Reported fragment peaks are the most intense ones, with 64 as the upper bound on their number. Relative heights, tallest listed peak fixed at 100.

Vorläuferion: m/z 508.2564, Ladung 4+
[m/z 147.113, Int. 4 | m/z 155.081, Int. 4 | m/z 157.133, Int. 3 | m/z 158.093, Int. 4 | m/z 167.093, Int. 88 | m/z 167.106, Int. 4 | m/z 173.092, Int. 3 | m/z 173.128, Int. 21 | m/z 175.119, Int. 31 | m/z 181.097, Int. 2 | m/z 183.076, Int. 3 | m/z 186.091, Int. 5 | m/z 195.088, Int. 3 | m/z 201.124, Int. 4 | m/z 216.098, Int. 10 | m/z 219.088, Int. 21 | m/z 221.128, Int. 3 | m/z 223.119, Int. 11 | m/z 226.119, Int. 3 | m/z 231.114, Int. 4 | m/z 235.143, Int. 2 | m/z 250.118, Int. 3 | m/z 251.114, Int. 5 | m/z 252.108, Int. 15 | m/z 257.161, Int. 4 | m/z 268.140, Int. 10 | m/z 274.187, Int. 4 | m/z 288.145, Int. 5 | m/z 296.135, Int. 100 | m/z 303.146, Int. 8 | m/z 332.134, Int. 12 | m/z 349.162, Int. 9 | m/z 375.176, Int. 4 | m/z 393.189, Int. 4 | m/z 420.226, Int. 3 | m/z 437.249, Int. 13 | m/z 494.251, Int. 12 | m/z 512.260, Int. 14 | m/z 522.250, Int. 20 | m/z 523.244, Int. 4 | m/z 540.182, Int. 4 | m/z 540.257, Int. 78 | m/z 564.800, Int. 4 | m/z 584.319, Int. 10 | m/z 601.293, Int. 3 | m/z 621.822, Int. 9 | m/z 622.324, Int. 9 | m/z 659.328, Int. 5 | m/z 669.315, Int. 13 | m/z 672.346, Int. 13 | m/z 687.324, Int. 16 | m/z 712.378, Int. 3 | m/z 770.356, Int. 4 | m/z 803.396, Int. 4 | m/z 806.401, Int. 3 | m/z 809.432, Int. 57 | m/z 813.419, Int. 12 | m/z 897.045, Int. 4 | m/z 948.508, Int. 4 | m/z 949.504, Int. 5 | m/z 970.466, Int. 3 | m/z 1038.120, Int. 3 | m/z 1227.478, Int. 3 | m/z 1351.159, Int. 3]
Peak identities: 158.093 is y1-NH3, 167.093 is a1, 175.119 is y1, 195.088 is b1, 216.098 is int TN, 226.119 is int PQ, 257.161 is y2-NH3, 268.140 is a2, 274.187 is y2, 296.135 is b2, 375.176 is b3-H2O, 393.189 is b3, 420.226 is y3-NH3, 437.249 is y3, 512.260 is a4, 522.250 is b4-H2O, 540.257 is b4, 564.800 is y8(2+), 584.319 is y4, 621.822 is y9(2+), 622.324 is y9(2+) 13C, 659.328 is a5, 669.315 is b5-H2O, 672.346 is y10(2+), 687.324 is b5, 712.378 is y5, 770.356 is b6-H2O, 809.432 is y6, 948.508 is y7-NH3, 949.504 is y7-NH3 13C
What it could be:
* [Carbamidomethyl]-HTPFFTNYRPQFYVR: fair
* H[Carbamidomethyl]TPFFTNYRPQFYVR: speculative
Same sequence; the site is what is uncertain.
Taxon: Helicobacter pylori
Observed mass: 2028.996 Da

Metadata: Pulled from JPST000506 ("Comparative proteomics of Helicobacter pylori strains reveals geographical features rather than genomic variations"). Sample details: organism: Helicobacter pylori. Digest: trypsin.